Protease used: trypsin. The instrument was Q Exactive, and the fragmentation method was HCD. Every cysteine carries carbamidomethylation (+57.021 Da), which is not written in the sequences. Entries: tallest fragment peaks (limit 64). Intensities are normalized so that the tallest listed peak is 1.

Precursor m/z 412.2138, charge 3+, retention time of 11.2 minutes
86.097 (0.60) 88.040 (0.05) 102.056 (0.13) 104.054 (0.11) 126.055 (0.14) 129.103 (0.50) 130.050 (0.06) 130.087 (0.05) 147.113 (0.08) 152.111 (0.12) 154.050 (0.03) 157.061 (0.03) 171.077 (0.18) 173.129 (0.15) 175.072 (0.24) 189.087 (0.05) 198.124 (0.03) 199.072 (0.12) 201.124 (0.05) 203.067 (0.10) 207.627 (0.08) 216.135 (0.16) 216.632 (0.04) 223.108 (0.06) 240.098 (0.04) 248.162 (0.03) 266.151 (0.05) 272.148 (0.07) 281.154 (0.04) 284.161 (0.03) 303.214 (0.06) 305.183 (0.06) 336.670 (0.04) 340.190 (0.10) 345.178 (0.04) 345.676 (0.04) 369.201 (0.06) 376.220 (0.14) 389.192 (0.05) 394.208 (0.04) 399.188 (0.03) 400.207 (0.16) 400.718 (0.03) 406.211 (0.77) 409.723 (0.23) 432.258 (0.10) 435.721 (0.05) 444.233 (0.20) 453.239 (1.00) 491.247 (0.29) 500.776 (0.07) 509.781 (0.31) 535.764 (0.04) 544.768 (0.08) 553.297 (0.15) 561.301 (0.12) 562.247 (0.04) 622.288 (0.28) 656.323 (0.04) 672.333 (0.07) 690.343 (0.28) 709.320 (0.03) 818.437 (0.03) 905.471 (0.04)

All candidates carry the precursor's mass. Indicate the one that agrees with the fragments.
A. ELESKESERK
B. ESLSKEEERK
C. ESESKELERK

B, peptide ESLSKEEERK. Totals of matched b and y ions: 7 for A, 16 for B and 8 for C.

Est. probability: 99%
Annotation: [(453.239, "y7(2+)"), (406.211, "precursor-H2O(3+)"), (86.097, "imm. L/I"), (129.103, "y1-H2O"), (509.781, "y8(2+)"), (690.343, "y5"), (409.723, "y6(2+)"), (444.233, "y7-H2O(2+)"), (216.135, "internal SK"), (173.129, "internal SL-CO"), (553.297, "y9(2+)"), (102.056, "a1"), (561.301, "y4"), (199.072, "b2-H2O"), (152.111, "y2(2+)"), (340.190, "y8(3+)"), (432.258, "y3"), (207.627, "y3-H2O(2+)"), (147.113, "y1"), (544.768, "b9(2+)"), (672.333, "y5-H2O"), (500.776, "y8-H2O(2+)"), (272.148, "y4-H2O(2+)"), (369.201, "y9(3+)"), (303.214, "y2"), (201.124, "internal SL"), (130.087, "y1-NH3"), (189.087, "a2"), (656.323, "b6-H2O"), (281.154, "y4(2+)"), (345.676, "y5(2+)"), (905.471, "y7"), (336.670, "y5-H2O(2+)"), (345.178, "internal SKE"), (216.632, "y3(2+)"), (535.764, "b9-H2O(2+)"), (400.718, "y6-H2O(2+)"), (198.124, "internal SK-H2O"), (399.188, "b4-H2O"), (818.437, "y6")]
Likely also present: DSMDAGTK, 2+, precursor 412.68. Ions: b2 203.067, y2 248.162, y3 305.183, y4 376.220, y5 491.247, y6 622.288, y7 709.320